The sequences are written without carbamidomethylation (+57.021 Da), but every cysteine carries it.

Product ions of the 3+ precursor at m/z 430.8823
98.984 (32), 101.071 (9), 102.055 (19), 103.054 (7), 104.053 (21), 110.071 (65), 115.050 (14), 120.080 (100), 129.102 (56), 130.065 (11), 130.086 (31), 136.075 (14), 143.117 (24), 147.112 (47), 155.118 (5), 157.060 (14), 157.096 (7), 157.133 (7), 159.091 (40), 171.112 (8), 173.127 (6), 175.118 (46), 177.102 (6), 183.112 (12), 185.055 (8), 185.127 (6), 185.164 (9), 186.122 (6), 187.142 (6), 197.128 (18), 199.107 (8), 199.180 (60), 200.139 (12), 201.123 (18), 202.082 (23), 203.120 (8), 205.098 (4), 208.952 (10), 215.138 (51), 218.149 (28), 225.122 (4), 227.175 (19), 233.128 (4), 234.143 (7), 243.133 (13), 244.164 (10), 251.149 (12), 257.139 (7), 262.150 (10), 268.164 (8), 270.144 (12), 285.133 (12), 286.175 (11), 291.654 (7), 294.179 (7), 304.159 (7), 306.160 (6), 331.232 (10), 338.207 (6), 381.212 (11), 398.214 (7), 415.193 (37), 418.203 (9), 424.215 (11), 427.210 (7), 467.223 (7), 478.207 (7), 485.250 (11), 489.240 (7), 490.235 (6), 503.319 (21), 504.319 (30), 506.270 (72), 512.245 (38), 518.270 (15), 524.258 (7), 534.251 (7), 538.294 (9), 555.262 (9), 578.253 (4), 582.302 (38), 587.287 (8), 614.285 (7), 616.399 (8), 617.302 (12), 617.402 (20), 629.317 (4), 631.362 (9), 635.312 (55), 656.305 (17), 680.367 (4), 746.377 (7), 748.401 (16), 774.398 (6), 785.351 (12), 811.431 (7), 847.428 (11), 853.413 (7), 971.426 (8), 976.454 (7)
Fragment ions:
y1 +K: 147.11
y2 +S: 234.14
y3 +F: 381.21
y4 +H: 518.27
y5 +L: 631.36
y6 +D: 746.38
y7 +T: 847.43
y7²⁺: 424.22
b2 +SN: 202.08
y1-H2O: 129.10
y1-NH3: 130.09
b2-NH3: 185.06
internal LHF: 398.21
internal TDLH: 467.22
internal LHFS: 485.25
imm E: 102.06
imm H: 110.07
imm F: 120.08
Ranked matches:
#1 SNLETDLHFSK, probability 99%
Elemental formula: C56H87N15O20 | Monoisotopic mass: 1289.6252 Da | Mass error: -0.1 ppm | Share of listed intensity explained: 27% | Bond coverage: 8 of 10 | Order not fixed by the main ion series: S1-N2, L3-E4

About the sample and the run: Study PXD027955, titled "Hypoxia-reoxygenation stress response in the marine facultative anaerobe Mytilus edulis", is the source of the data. Sample species: Mytilus edulis. Conditions of this sample: material: digestive gland mitochondria; extract: phosphoprotein enrichment; treatment: normoxic control. Digest: trypsin. What were the spectra measured on? Q Exactive.